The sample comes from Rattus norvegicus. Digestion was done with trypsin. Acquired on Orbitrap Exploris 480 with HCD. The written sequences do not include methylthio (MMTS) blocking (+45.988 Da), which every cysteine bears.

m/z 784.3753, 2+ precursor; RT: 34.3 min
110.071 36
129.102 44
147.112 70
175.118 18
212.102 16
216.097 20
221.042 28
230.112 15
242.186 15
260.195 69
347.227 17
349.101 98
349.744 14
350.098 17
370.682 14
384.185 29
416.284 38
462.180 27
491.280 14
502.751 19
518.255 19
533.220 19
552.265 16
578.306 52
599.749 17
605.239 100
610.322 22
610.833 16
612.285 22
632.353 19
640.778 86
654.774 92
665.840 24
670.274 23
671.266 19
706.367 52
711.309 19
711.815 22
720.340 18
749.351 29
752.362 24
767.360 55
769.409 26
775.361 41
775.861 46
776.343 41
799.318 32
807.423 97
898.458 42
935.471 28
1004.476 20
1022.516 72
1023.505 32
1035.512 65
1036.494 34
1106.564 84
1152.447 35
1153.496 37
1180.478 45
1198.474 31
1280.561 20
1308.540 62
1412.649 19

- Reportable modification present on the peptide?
  The answer is no.

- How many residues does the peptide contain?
  A total of 14 residues.

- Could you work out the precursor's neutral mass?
  M = (m/z − 1.00728) × 2 = 1566.736 Da.

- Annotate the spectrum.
    147.112 y1
  260.195 y2
  416.284 y4
  632.353 y6
  769.409 y7
  898.458 y8
  1035.512 y9
  518.255 y9++
  1106.564 y10
  610.322 y11++
  221.042 b2
  349.101 b3
  462.180 b4
  533.220 b5
  670.274 b6
  799.318 b7
  1152.447 b10
  605.239 b11++
  1308.540 b12
  654.774 b12++
  711.309 b13++
  129.102 y1-H2O
  242.186 y2-H2O
  665.840 y12-NH3++
  775.361 parent-H2O++
  775.861 parent-NH3++
  110.071 Imm-H
  711.815 b13++ isotope

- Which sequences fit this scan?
  ACQIAHEHTDGVIK
ID confidence: 99%

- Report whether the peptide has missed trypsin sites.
  None.

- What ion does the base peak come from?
  m/z 605.239 is b11++: the first 11 residues (ACQIAHEHTDG), charge 2+.